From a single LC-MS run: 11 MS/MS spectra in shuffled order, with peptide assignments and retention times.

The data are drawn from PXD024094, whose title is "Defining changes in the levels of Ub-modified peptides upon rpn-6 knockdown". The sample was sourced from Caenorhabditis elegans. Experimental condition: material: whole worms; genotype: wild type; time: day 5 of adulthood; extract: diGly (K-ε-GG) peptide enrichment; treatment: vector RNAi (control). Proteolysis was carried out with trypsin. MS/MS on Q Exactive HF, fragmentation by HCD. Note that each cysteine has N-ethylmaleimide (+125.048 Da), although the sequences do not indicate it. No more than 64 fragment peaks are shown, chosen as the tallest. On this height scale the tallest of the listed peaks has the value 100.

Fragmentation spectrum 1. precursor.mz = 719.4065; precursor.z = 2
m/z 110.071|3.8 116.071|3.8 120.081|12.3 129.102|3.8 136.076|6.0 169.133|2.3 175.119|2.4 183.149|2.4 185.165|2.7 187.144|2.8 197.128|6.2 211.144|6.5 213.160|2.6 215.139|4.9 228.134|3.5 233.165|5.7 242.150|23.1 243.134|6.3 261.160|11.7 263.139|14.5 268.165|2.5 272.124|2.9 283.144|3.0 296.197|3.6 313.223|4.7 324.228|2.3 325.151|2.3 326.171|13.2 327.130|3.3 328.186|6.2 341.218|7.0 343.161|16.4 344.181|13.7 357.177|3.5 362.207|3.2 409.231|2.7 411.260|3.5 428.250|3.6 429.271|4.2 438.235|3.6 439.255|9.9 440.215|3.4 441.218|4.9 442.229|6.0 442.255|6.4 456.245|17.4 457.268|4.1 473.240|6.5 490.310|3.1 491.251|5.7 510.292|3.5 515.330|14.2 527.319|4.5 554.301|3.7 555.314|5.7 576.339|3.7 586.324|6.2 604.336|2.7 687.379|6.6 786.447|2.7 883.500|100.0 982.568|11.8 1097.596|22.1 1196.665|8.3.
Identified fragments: y9 883.500 | b3 242.150 | y11 1097.596 | b5 456.245 | int GDGL 343.161 | y5 515.330 | y10 982.568 | y12 1196.665 | b4 341.218 | y7 687.379 | y9^2+ 442.255 | int IVD 328.186 | int VP 197.128 | b6 555.314 | a4 313.223 | a6 527.319 | int VPV 296.197 | a5 428.250 | b5-18 438.235 | int VGD 272.124 | y8 786.447 | int IV-28 185.165 | int IV 213.160 | y1 175.119 | int VP-28 169.133
Sequence: GAIVDVPVGDGLLGR
Conf.: 0.99
Other contenders: nothing close
RT: 74.2 min

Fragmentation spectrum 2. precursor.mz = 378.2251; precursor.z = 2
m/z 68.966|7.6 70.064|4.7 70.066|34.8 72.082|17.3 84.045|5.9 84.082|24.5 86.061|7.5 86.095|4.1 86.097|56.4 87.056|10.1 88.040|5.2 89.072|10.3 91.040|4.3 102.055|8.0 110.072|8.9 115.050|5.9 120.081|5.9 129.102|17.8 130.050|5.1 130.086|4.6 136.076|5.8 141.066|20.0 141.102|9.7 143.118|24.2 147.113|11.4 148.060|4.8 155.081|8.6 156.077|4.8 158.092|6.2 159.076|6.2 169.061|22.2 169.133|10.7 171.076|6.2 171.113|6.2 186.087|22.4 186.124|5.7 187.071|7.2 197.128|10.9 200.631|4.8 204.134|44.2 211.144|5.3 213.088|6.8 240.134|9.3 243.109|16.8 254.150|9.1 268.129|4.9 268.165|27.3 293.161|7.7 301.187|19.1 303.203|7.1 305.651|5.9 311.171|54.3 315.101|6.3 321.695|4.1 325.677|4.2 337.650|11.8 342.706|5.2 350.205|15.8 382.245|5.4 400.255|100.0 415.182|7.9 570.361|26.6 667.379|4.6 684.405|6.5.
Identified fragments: y4 400.255 | immonium L/I 86.097 | y2 204.134 | int GLP 268.165 | y6 570.361 | immonium K-17 84.082 | int GL-28 143.118 | b2 186.087 | b2-17 169.061 | y1-18 129.102 | immonium V 72.082 | b3 243.109 | y1 147.113 | int PV 197.128 | int PV-28 169.133 | immonium N 87.056 | int PVG 254.150 | y3 303.203 | y7 684.405 | a2 158.092 | int GL 171.113 | y2-18 186.124 | y4-18 382.245 | int LP 211.144 | y7^2+ 342.706 | y4^2+ 200.631 | immonium P 70.064 | y7-17 667.379 | y1-17 130.086
Sequence: ANGLPVGK
Conf.: 0.99
Other contenders: nothing close
RT: 30.6 min

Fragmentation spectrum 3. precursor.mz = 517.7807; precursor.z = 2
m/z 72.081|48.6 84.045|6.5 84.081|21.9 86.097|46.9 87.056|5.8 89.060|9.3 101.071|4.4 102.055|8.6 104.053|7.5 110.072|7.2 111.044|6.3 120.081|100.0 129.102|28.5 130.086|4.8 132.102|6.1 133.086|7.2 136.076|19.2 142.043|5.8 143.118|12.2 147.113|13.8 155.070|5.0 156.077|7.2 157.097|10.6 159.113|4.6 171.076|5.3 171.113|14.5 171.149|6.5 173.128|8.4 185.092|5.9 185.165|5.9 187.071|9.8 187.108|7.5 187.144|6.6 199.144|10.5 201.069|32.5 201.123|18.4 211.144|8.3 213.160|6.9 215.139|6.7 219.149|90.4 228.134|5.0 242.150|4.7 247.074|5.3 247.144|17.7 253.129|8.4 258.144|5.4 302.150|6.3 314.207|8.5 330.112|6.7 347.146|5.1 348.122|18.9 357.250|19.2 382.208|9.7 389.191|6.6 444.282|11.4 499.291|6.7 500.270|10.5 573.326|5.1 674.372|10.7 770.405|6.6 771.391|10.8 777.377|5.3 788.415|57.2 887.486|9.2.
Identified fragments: immonium F 120.081 | a2 219.149 | y7 788.415 | immonium V 72.081 | immonium L/I 86.097 | y1-18 129.102 | immonium K-17 84.081 | y3 357.250 | b2 247.144 | y1 147.113 | y4 444.282 | y7-17 771.391 | y6 674.372 | int SP-28 157.097 | y8 887.486 | immonium E 102.055 | int PL 211.144 | y7-18 770.405 | immonium E-18 84.045 | int SP 185.092 | immonium N 87.056 | y5 573.326 | y1-17 130.086
Sequence: FVNTESPLK
Conf.: 0.99
Other contenders: nothing close
RT: 41.7 min

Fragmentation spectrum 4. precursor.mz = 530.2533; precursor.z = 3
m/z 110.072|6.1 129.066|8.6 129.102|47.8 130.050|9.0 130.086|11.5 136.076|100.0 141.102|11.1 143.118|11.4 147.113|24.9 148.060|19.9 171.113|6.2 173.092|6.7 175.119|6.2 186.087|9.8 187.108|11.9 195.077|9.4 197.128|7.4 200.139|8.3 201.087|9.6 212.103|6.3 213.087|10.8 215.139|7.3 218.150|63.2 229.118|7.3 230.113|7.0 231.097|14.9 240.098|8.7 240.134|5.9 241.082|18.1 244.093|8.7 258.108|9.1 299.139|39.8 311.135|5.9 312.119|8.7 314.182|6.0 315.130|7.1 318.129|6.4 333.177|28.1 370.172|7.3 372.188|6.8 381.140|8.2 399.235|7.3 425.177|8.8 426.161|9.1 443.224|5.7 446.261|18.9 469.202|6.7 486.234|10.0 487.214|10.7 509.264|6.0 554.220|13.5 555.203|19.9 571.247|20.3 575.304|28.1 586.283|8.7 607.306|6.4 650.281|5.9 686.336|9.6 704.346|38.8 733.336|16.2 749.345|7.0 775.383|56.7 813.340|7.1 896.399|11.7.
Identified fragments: y2 218.150 | y7 775.383 | y1-18 129.102 | y6 704.346 | y5 575.304 | y3 333.177 | y1 147.113 | b5-17 555.203 | y4 446.261 | b2-17 241.082 | b5-18 554.220 | y1-17 130.086 | int NEK[+114.0429] 486.234 | int AN 186.087 | int EA 201.087 | y6-18 686.336 | b2 258.108 | b4-17 426.161 | b4-18 425.177 | b3-17 312.119 | int NE 244.093 | b2-18 240.098 | y2-18 200.139 | int ID 229.118 | int EAN 315.130 | a2 230.113 | int EK[+114.0429] 372.188 | int EA-28 173.092 | int K[+114.0429]A 314.182 | y8^2+ 509.264 | b3-18 311.135 | int EK[+114.0429]A 443.224
Sequence: QEANEK[+114.0429]AEEIDAK
Conf.: 0.99
Other contenders: nothing close
RT: 24.6 min

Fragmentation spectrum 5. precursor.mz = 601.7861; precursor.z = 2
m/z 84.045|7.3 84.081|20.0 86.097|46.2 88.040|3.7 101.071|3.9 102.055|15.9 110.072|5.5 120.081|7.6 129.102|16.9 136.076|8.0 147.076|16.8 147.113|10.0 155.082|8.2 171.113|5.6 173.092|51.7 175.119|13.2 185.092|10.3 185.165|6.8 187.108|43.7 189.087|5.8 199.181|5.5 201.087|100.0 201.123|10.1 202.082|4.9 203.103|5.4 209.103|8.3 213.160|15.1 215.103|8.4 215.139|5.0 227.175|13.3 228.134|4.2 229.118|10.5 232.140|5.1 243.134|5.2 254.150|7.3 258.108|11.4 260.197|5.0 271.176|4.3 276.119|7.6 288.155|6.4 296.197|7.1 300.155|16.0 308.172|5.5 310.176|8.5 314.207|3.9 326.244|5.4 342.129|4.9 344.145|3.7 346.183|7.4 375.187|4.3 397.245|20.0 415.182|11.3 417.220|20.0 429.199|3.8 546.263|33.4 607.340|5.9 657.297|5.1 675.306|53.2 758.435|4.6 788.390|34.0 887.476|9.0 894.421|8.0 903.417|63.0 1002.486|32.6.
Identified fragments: b2 201.087 | y8 903.417 | y6 675.306 | a2 173.092 | immonium L/I 86.097 | int VD-28 187.108 | y7 788.390 | y5 546.263 | y9 1002.486 | y4 417.220 | b3 300.155 | immonium E 102.055 | y1 175.119 | b4 415.182 | int EV 229.118 | int EV-28 201.123 | int VD 215.103 | y3 346.183 | immonium E-18 84.045 | int LE 243.134 | y2 232.140 | int LE-28 215.139 | int EVD 344.145 | immonium D 88.040
Sequence: AEVDLEEANGR
Conf.: 0.99
Other contenders: nothing close
RT: 34.8 min

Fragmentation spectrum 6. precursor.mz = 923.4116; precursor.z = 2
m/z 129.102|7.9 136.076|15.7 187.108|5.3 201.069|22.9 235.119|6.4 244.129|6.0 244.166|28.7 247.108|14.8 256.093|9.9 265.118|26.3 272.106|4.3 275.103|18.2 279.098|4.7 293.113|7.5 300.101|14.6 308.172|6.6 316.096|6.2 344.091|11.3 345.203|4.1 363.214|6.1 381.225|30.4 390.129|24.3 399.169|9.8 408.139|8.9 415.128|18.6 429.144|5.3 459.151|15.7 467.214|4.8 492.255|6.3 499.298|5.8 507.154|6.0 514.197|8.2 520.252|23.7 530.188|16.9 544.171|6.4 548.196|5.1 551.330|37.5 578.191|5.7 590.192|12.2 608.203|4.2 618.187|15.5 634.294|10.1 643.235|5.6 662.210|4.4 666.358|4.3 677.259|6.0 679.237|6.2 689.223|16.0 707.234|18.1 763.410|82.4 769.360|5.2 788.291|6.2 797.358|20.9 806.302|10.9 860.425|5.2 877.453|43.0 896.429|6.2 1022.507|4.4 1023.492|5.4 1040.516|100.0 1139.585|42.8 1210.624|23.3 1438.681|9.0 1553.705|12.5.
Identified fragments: y9 1040.516 | y7 763.410 | y8 877.453 | y10 1139.585 | y5 551.330 | y3 381.225 | y2 244.166 | a2 265.118 | b3-18 390.129 | int PDGIH 520.252 | y11 1210.624 | int DCA 415.128 | b2-18 275.103 | b5 707.234 | b5-18 689.223 | immonium Y 136.076 | b4-18 618.187 | int CA 300.101 | y13 1553.705 | int DC 344.091 | b6 806.302 | int CAV 399.169 | y12 1438.681 | b3 408.139 | int DCAV 514.197 | y1-18 129.102 | b2 293.113 | int GIH 308.172 | int HP 235.119 | b6-18 788.291 | a5 679.237 | int DC-28 316.096 | y3-18 363.214 | int YDC 507.154 | int YDCA 578.191 | y9-17 1023.492 | y8-17 860.425 | int YD 279.098 | y9-18 1022.507 | int CA-28 272.106 | y6 666.358
Sequence: EYDCAVYNPDGIHPK
Conf.: 0.99
Other contenders: nothing close
RT: 53.5 min

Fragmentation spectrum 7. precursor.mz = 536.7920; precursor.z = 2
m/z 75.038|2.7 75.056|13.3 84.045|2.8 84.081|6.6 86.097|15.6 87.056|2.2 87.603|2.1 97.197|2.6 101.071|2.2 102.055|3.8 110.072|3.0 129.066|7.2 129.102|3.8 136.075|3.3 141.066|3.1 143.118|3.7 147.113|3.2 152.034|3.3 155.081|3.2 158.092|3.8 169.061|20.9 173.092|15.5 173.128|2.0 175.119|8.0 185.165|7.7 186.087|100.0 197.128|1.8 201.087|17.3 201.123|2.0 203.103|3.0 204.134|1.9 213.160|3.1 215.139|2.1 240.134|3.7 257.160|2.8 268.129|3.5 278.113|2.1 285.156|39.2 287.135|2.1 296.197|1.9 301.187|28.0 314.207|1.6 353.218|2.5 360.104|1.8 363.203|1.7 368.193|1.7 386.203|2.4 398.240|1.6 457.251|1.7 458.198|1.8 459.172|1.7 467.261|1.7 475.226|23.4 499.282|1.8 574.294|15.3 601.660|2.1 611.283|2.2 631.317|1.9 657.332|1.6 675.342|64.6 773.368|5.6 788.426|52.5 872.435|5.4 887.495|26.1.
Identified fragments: b2 186.087 | y6 675.342 | y7 788.426 | b3 285.156 | y8 887.495 | y4 475.226 | b2-17 169.061 | immonium L/I 86.097 | y5 574.294 | y1 175.119 | int VI-28 185.165 | a2 158.092 | immonium E 102.055 | b3-17 268.129 | int VI 213.160 | a3 257.160 | immonium E-18 84.045 | y7-17^2+ 386.203 | immonium Q 101.071 | immonium N 87.056 | int IT 215.139 | y2-17 287.135 | int TV 201.123 | int TV-28 173.128 | int VIT-18 296.197 | int IT-18 197.128 | y4-17 458.198 | int VIT 314.207 | y6-18 657.332 | b4 398.240
Sequence: GQVITVGNER
Conf.: 0.99
Other contenders: nothing close
RT: 34.5 min

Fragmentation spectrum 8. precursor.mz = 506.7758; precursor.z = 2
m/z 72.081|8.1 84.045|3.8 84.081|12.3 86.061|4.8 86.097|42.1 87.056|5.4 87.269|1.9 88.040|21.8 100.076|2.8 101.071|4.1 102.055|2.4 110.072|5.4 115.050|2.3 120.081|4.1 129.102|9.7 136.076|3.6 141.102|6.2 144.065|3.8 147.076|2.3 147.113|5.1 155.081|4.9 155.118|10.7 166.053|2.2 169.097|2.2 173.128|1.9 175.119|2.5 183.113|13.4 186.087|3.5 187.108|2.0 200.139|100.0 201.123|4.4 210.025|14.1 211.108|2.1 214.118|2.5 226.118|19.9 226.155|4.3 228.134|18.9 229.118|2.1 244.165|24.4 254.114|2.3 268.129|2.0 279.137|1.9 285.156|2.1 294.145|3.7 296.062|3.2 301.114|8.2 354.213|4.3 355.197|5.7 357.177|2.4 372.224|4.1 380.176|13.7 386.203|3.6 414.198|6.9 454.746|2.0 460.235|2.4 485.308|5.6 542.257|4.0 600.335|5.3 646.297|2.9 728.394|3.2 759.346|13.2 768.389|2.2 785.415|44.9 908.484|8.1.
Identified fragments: a2 200.139 | y7 785.415 | immonium L/I 86.097 | y2 244.165 | immonium D 88.040 | int QP 226.118 | b2 228.134 | immonium K-17 84.081 | y1-18 129.102 | int GQD 301.114 | int IGQD 414.198 | y3-17 355.197 | y4 485.308 | a1 87.056 | y5 600.335 | y1 147.113 | int DI-28 201.123 | y3-18 354.213 | y2-18 226.155 | immonium Q 101.071 | y3 372.224 | immonium Q-17 84.045 | int GQ 186.087 | y6 728.394 | int QDI 357.177 | y7-17 768.389 | int DI 229.118 | b2-17 211.108 | b3 285.156 | b3-17 268.129
Sequence: NIGQDIQPK
Conf.: 0.99
Other contenders: nothing close
RT: 33.2 min

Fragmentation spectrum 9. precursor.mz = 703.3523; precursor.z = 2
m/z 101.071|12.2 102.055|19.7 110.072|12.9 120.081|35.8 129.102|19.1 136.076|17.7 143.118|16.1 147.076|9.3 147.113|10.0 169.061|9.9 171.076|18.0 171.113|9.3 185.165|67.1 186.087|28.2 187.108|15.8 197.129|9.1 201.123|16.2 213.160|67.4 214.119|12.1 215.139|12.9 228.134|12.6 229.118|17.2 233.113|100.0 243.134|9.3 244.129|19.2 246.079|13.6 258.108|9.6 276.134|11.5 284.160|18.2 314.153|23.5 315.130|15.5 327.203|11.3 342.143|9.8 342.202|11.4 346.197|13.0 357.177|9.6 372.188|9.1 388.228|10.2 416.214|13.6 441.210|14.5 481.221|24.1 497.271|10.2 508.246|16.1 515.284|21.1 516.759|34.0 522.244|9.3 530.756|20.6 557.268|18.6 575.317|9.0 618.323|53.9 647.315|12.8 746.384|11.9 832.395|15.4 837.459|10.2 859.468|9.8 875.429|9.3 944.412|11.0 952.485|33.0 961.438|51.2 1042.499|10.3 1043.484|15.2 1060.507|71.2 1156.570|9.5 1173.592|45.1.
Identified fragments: y2 233.113 | b8 1060.507 | b7 961.438 | b9 1173.592 | immonium F 120.081 | b2 186.087 | b7^2+ 481.221 | b8^2+ 530.756 | immonium E 102.055 | b4 557.268 | b3 315.130 | b6 832.395 | b8-17 1043.484 | y3 346.197 | int EK[+114.0429]FQ 647.315 | immonium Q 101.071 | int EVL 342.202 | b7-17 944.412 | b8-18 1042.499 | b2-17 169.061 | int QEV 357.177 | b9-17 1156.570 | b8-17^2+ 522.244
Sequence: ANEK[+114.0429]FQEVLVD
Conf.: 0.99
Other contenders: nothing close
RT: 54.3 min

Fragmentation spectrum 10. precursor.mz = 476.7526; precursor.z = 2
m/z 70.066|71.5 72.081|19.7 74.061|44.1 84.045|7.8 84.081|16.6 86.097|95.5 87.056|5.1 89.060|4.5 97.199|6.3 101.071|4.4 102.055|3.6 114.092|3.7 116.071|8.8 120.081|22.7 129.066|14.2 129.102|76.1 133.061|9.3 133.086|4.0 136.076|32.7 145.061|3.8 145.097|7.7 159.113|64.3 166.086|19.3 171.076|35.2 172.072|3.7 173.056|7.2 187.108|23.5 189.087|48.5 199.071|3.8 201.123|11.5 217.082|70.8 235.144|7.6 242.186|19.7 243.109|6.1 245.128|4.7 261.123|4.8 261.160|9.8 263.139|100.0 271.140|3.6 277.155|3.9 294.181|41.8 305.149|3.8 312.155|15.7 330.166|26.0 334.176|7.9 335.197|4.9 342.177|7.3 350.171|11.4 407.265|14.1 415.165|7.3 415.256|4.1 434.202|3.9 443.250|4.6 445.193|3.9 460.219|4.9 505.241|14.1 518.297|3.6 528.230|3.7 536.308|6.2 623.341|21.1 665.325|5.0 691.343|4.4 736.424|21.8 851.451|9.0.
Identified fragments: immonium L/I 86.097 | b2 217.082 | a2 189.087 | a1 74.061 | y2 294.181 | b3 330.166 | immonium F 120.081 | y6 736.424 | y5 623.341 | int IK 242.186 | y1 166.086 | immonium K-17 84.081 | b3-18 312.155 | y3 407.265 | int LS 201.123 | y7 851.451 | immonium E-18 84.045 | y4 536.308 | int LSEI 443.250 | int DLSE 445.193 | y2-17 277.155 | b2-18 199.071 | b5-18 528.230 | immonium E 102.055 | y4-18 518.297
Sequence: TDLSEIKF
Conf.: 0.99
Other contenders: nothing close
RT: 63.1 min

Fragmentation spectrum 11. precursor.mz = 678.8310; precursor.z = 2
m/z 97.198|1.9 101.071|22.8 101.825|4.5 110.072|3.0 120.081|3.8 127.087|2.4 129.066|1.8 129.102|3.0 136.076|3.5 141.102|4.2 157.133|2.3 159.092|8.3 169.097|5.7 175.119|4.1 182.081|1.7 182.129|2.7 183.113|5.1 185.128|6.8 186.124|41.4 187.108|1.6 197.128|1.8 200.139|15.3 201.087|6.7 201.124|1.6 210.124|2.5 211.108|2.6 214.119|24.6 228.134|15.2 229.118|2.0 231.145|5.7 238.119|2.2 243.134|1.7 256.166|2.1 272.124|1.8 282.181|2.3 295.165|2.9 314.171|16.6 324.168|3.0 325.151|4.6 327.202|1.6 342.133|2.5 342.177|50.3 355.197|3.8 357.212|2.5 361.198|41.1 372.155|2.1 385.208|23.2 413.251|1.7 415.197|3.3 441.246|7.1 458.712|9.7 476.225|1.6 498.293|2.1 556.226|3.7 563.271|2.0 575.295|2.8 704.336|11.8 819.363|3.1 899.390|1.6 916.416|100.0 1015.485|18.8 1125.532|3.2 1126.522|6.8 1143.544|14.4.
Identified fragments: y7 916.416 | b3 342.177 | a2 186.124 | y2 361.198 | b2 214.119 | immonium Q 101.071 | y8 1015.485 | int VQ-28 200.139 | int VQ 228.134 | y9 1143.544 | y5 704.336 | y7^2+ 458.712 | immonium W 159.092 | b4 441.246 | y9-17 1126.522 | b3-17 325.151 | y1 175.119 | int PDEVD 556.226 | y9-18 1125.532 | y6 819.363 | b3-18 324.168 | y4 575.295 | int EV-18 211.108 | y9-18^2+ 563.271 | int EV 229.118 | int VP 197.128 | a4 413.251 | int EV-28 201.124 | int VQV 327.202 | y7-17 899.390 | y3 476.225
Sequence: NVQVPDEVDWR
Conf.: 0.99
Other contenders: nothing close
RT: 57.0 min